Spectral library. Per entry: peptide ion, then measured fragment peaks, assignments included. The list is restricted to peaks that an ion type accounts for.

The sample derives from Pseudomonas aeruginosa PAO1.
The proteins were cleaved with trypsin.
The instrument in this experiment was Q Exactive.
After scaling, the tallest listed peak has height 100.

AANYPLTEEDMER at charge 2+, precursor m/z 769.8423
175.119,9 (y1)
183.150,3 (PL-CO internal)
186.087,4 (AN internal)
211.144,7 (PL internal)
257.124,47 (b3)
261.124,4 (YP internal)
287.135,41 (y2-NH3)
375.166,6 (NYP internal)
392.193,15 (a4)
420.185,4 (b4)
435.201,14 (y3)
560.252,5 (y9++)
679.271,5 (y5)
909.361,15 (y7)
1022.445,14 (y8)
1023.451,15 (y8 13C)
1119.499,100 (y9)
1282.568,13 (y10)
Conf.: 99%

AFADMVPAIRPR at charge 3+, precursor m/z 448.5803
169.097,4 (PA internal)
175.118,8 (y1)
187.071,2 (AD internal)
191.118,100 (a2)
219.079,11 (DM-CO internal)
219.112,35 (b2)
247.074,16 (DM internal)
254.161,2 (y2-H2O)
255.145,2 (y2-NH3)
272.171,23 (y2)
318.110,27 (ADM internal)
334.137,2 (FAD internal)
346.712,14 (y6-NH3++)
355.227,90 (y6++)
404.762,11 (y7++)
438.284,7 (PAIR internal)
470.281,30 (y8++)
524.329,4 (y4-NH3)
527.797,27 (y9++)
563.312,53 (y10++)
612.393,4 (y5)
692.417,28 (y6-NH3)
709.445,77 (y6)
Conf.: 99%